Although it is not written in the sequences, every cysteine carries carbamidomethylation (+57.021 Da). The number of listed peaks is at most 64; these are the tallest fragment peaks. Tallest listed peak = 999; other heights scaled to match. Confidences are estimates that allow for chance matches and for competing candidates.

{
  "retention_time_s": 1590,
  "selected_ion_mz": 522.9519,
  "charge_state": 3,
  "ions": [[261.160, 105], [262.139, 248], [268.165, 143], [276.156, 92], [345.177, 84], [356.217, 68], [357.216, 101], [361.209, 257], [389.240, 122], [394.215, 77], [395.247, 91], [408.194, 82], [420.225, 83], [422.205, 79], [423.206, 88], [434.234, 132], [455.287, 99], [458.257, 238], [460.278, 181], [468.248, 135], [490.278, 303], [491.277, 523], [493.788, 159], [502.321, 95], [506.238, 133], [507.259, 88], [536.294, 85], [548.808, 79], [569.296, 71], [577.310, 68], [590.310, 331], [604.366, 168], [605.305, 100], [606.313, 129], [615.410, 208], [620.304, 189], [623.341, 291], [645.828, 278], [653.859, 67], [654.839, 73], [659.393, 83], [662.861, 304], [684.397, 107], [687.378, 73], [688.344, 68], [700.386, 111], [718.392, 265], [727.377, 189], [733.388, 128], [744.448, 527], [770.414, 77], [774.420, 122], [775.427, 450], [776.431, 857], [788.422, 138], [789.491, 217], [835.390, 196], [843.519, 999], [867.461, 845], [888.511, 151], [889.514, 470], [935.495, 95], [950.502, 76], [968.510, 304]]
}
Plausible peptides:
* LELDKTPFYVVDK: 0.99
Molecular formula: C74H115N15O22 | Calculated mass: 1565.8341 Da | Precursor error: -0.2 ppm | Cleavages seen: 11 of 12 | Precursor neutral mass: 1565.834 Da | Stretches of unproven order: D12-K13
Peaks accounted for:
y2: 262.139
int DKT: 345.177
b3: 356.217
int LDK: 357.216
y3: 361.209
int PFY: 408.194
y7^2: 434.234
y4: 460.278
int PFYV: 507.259
y9^2: 548.808
y10^2: 606.313
y5: 623.341
y11-H2O^2: 653.859
y11^2: 662.861
b6: 700.386
y12^2: 727.377
y6: 770.414
y7: 867.461
y8-H2O: 950.502
y8: 968.510
Another precursor seems to contribute: AMVELLIEK (2+, m/z 523.30): y2 276.156, y3 389.240, y4 502.321, y5 615.410, y6 744.448, y7 843.519

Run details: Sample origin: Myxococcus xanthus. Sample details: material: cells; treatment: biotin 100 µM and cephalexin 35 µg/ml; time: 4 h; medium: 1% CTT liquid medium; extract: streptavidin enrichment of biotinylated proteins, on-bead tryptic digest. The proteins were cleaved with trypsin. Acquisition details: instrument Orbitrap Exploris 480, fragmentation HCD.